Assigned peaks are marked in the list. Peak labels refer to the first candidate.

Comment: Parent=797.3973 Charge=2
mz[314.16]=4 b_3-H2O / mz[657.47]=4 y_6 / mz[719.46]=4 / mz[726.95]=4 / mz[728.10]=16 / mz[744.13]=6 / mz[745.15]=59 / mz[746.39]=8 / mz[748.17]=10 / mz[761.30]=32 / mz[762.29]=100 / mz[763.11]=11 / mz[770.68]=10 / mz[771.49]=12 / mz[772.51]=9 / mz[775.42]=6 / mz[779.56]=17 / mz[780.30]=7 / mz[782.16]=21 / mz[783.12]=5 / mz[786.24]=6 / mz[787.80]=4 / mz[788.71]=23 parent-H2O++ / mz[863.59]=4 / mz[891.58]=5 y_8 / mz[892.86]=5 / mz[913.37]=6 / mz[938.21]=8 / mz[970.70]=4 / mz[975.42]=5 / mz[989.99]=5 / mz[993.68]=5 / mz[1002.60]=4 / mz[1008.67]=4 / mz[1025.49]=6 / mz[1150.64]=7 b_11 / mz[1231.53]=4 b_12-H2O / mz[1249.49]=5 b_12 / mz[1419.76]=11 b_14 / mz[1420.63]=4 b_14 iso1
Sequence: DSEAAQTYANVVAVR [strong, 90%]
Modifications: none; Molecular formula: C67H108N20O25; Mass error: +0.4 ppm; Bond coverage: 5 of 14; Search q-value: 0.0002; Order not shown by the fragments: D1-T7, Y8-A9, N10-V11, A13-V14

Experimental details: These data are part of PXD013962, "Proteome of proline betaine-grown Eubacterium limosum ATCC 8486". organism=Eubacterium limosum. The sample: strain: ATCC 8486; material: cells; medium: defined medium with 50 mM proline betaine; treatment: growth substrate proline betaine. Cleaved with trypsin. Note that the instrument was Orbitrap Fusion. Fragment m/z values are accurate only to about 0.5.